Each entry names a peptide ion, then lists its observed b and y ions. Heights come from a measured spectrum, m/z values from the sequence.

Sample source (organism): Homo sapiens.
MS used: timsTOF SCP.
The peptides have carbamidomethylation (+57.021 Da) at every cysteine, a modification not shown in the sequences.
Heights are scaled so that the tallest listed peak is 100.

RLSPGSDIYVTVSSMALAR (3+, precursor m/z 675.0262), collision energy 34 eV
357.1825 49 b7²⁺
357.2245 30 b3
359.2401 54 y3
413.7245 100 b8²⁺
430.2773 93 y4
495.2562 65 b9²⁺
544.7904 68 b10²⁺
561.3177 35 y5
595.3142 67 b11²⁺
598.3307 54 b6
648.3497 13 y6
713.3577 84 b7
713.3740 63 y13²⁺
735.3818 96 y7
826.4418 31 b8
834.4502 51 y8
935.4979 32 y9
989.5051 51 b9
1088.5735 18 b10
1189.6212 24 b11

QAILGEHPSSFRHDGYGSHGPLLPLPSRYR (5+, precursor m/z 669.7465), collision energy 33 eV
313.1870 100 b3
444.7561 74 y7²⁺
494.2834 35 y3
501.2982 31 y8²⁺
606.3666 62 y10²⁺
612.3351 66 b6
634.8773 68 y11²⁺
662.3439 18 b12²⁺
678.3682 29 y5
703.4068 73 y12²⁺
730.8733 69 b13²⁺
788.3868 90 b14²⁺
888.5050 71 y7
926.9399 37 b17²⁺

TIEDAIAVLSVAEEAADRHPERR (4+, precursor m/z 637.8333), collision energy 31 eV
215.1390 60 b2
331.2201 69 y2
425.7414 94 y6²⁺
530.2457 99 b5
554.2919 58 y9²⁺
694.3743 65 y5
714.3668 88 b7
718.8531 82 y12²⁺
768.3873 97 y13²⁺
811.9033 78 y14²⁺
813.4352 69 b8
850.4755 32 y6
868.4454 81 y15²⁺
927.9758 100 b18²⁺
953.4981 96 y17²⁺

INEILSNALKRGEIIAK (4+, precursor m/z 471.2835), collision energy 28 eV
218.1499 34 y2
331.2340 15 y3
357.1768 86 b3
393.7452 35 y7²⁺
457.7927 61 y8²⁺
470.2609 41 b4
514.3348 45 y9²⁺
549.8533 62 y10²⁺
606.8748 100 y11²⁺
650.3908 50 y12²⁺
655.3830 7 b12²⁺
706.9328 48 y13²⁺
763.4749 38 y14²⁺
786.4832 38 y7
832.9883 42 b15²⁺
914.5782 16 y8
1098.6993 27 y10

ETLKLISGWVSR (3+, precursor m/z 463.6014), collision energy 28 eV
262.1510 100 y2
344.1816 52 b3
361.2194 46 y3
523.3113 41 y9²⁺
547.2987 59 y4
579.8533 61 y10²⁺
585.3607 37 b5
604.3202 51 y5
691.3522 51 y6
804.4363 66 y7